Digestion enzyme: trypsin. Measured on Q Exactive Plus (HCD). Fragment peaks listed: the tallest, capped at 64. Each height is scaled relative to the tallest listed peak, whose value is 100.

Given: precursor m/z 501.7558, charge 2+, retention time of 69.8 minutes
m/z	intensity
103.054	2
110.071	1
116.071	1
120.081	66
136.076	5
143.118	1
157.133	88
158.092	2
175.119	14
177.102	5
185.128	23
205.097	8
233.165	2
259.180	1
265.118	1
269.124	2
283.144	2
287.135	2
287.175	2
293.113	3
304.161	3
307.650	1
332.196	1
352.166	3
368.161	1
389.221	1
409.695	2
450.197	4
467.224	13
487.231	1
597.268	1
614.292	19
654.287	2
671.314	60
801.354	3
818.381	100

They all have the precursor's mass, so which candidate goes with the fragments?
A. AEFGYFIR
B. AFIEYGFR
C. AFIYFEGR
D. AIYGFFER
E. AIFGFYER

Best fit: E

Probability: 99%
Fragment annotation: 818.381 y6 | 157.133 a2 | 120.081 imm(F) | 671.314 y5 | 185.128 b2 | 614.292 y4 | 175.119 y1 | 467.224 y3 | 205.097 internal FG | 177.102 internal FG-CO | 136.076 imm(Y) | 450.197 y3-NH3 | 304.161 y2 | 352.166 internal FGF | 801.354 y6-NH3 | 293.113 internal YE | 287.135 y2-NH3 | 654.287 y5-NH3 | 158.092 y1-NH3 | 409.695 y6++ | 307.650 y4++ | 265.118 internal YE-CO | 368.161 internal GFY | 597.268 y4-NH3 | 332.196 b3 | 389.221 b4